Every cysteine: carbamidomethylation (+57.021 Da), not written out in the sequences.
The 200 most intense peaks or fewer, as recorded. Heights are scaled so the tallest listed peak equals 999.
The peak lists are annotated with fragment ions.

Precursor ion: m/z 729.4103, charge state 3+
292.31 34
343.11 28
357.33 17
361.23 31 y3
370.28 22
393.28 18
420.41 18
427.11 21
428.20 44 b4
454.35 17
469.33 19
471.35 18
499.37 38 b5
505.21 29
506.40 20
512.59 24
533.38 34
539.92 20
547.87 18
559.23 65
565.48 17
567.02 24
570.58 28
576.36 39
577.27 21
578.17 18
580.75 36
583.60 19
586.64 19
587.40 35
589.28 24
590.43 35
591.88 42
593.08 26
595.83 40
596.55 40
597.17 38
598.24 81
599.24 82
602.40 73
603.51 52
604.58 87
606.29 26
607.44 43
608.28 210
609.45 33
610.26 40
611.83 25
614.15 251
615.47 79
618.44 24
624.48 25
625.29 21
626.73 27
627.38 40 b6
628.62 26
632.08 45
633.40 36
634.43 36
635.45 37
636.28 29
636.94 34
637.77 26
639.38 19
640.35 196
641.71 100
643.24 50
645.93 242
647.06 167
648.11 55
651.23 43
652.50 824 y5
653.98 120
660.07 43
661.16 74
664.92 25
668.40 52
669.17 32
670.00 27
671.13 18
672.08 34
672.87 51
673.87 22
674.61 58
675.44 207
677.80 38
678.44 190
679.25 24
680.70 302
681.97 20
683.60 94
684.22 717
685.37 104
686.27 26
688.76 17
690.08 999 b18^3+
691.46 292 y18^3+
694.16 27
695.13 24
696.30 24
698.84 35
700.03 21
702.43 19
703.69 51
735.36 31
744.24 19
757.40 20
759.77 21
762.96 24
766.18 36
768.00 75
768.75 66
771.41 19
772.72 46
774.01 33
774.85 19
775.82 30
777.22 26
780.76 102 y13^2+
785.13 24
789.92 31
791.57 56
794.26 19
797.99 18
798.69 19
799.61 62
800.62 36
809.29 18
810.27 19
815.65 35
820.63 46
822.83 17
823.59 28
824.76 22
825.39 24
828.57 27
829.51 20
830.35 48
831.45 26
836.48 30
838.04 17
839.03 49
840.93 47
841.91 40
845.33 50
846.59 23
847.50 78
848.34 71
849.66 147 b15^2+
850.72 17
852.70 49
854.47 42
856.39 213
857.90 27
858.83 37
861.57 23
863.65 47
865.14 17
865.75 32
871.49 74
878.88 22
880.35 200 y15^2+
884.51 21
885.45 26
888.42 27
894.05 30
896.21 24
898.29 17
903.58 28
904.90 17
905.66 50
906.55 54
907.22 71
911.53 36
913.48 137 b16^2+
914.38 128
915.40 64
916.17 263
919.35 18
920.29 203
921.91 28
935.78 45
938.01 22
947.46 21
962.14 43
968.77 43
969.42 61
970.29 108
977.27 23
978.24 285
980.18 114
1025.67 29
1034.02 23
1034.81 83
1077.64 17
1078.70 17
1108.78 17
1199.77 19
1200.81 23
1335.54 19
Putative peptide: DIKAAKPKPENKLTYQQLT
Certainty: secure, 99%
Modifications: none
Formula: C98H164N26O30
Calculated monoisotopic mass: 2185.2107 Da
Error: -0.7 ppm
Explained intensity: 22%
Bonds covered: 8 of 18
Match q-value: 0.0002
From protein: Enolase 1-1 (eno101, P40370)
Position in protein: 261-279
Species: Schizosaccharomyces pombe
Precursor neutral mass: 2185.209 Da

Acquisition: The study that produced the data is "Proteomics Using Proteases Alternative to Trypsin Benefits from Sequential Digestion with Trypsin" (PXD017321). Taxon: Schizosaccharomyces pombe OY26. Sample details: strain: oy26; material: whole cell lysate; extract: in-gel digest with AspN. Protease used: Asp-N. The measurements used LTQ Orbitrap Elite as the mass spectrometer and CID for fragmentation. Fragment masses are of low resolution, good to about 0.5 m/z.